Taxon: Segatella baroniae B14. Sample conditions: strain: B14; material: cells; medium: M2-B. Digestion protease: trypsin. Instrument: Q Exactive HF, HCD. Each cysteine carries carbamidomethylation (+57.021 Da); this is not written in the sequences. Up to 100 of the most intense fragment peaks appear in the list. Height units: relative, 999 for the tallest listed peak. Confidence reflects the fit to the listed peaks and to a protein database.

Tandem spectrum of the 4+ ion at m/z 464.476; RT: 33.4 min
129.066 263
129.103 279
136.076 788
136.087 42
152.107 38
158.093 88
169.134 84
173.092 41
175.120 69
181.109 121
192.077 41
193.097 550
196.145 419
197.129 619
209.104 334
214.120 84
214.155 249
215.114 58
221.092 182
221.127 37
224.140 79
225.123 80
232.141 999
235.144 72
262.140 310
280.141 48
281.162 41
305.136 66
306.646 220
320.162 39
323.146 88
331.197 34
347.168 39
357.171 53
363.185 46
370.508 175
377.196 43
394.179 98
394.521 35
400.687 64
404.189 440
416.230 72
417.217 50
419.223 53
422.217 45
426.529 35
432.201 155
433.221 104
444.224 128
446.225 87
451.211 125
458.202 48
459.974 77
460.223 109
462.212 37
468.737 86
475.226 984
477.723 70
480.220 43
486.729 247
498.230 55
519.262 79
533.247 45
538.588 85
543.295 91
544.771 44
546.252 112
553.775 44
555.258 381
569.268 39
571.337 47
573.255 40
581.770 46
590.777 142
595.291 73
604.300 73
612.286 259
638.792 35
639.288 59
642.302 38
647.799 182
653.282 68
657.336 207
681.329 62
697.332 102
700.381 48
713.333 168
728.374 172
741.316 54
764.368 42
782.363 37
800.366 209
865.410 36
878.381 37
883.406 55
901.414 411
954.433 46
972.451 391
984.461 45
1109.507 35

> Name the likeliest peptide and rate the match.
1. QIGYVNAHATSTHAGDGR (0.99)

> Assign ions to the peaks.
mz,ion
232.14,y(2)
475.23,y(5)
136.08,Imm-Y
193.10,int. GY-CO
404.19,y(4)
901.41,y(9)
972.45,y(10)
555.26,y(11)(2+)
209.10,int. AH
129.07,int. AG
612.29,y(6)
214.16,a(2)
486.73,y(10)(2+)
306.65,y(6)(2+)
800.37,y(8)
657.34,b(6)-H2O
221.09,int. GY
647.80,y(13)(2+)
370.51,y(11)(3+)
728.37,b(7)-H2O
713.33,y(7)
432.20,y(13)(3+)
590.78,y(12)(2+)
444.22,b(4)-H2O
451.21,y(9)(2+)
181.11,int. AH-CO
546.25,y(11)-H2O(2+)
460.22,prec-NH3(4+)
433.22,b(8)-H2O(2+)
697.33,y(14)(2+)
543.30,b(5)-H2O
158.09,y(1)-NH3
323.15,int. NAH
468.74,b(9)-H2O(2+)
538.59,y(16)(3+)
214.12,int. VN
225.12,b(2)-NH3
224.14,b(2)-H2O
519.26,b(10)-H2O(2+)
459.97,prec-H2O(4+)
477.72,y(10)-H2O(2+)
175.12,y(1)
400.69,y(8)(2+)
639.29,y(13)-NH3(2+)
215.11,y(2)-NH3
883.41,y(9)-H2O
357.17,y(7)(2+)
280.14,int. AHA
458.20,y(5)-NH3
954.43,y(10)-H2O
581.77,y(12)-H2O(2+)
422.22,int. VNAH
173.09,int. AT
281.16,b(3)-H2O
320.16,int. GYV
347.17,y(3)
638.79,y(13)-H2O(2+)
1109.51,y(11)

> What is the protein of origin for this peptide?
3-oxoacyl-[acyl-carrier-protein] synthase 1 (PBR_1719, D8DVZ8), residues 293 to 310.